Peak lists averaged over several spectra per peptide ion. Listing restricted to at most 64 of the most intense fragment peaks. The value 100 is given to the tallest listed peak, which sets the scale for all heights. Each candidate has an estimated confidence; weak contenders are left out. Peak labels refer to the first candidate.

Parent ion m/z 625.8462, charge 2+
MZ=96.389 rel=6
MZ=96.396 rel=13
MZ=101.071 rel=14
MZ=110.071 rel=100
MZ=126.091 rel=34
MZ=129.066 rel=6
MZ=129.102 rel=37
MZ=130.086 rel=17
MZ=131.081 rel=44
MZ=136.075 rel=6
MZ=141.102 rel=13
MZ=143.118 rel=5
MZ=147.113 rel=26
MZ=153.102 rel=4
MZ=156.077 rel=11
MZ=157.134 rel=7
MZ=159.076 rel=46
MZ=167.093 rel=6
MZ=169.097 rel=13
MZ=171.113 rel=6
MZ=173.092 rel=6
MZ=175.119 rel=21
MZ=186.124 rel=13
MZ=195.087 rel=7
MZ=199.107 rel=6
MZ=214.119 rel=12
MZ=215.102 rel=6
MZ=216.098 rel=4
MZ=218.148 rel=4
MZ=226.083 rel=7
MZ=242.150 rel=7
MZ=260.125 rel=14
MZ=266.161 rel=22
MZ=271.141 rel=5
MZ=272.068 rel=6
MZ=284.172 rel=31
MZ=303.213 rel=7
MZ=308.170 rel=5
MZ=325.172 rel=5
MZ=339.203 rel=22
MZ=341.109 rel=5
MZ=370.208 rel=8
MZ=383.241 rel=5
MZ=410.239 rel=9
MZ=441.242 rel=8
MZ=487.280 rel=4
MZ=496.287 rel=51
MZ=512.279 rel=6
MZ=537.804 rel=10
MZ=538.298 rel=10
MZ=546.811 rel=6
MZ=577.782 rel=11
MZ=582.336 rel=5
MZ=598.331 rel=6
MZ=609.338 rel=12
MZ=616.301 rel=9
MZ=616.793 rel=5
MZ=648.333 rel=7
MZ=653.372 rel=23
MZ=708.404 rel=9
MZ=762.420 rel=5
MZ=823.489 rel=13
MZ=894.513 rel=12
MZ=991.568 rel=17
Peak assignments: y1 at 147.113 | y2 at 284.172 | y3 at 383.241 | y5 at 582.336 | y6 at 653.372 | y8 at 894.513 | y9 at 991.568 | y9++ at 496.287 | y10++ at 546.811 | b2 at 159.076 | b3 at 260.125 | y1-H2O at 129.102 | y1-NH3 at 130.086 | y2-H2O at 266.161 | y10-H2O++ at 537.804 | y10-NH3++ at 538.298 | a2 at 131.081 | internal AV-CO at 143.118 | internal AV at 171.113 | internal AT at 173.092 | internal TP at 199.107 | internal A[+42.0470]Q at 242.150 | internal AQA at 271.141 | internal AVH at 308.170 | internal PA[+42.0470]Q at 339.203 | internal AQAV at 370.208 | internal PA[+42.0470]QA at 410.239 | internal A[+42.0470]QAQ at 441.242 | internal PA[+42.0470]QAQA at 609.338 | imm. Q at 101.071 | imm. H at 110.071
Assignment: SATPA[+42.0470]QAQAVHK
Confidence: 0.99
Modified residues: trimethylation on A5 | Calculated monoisotopic mass: 1249.6779 Da | Bonds covered: 8 of 11 | Protein's organism: Escherichia coli

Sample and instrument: The sample derives from Escherichia coli. Note that fragmentation was by HCD.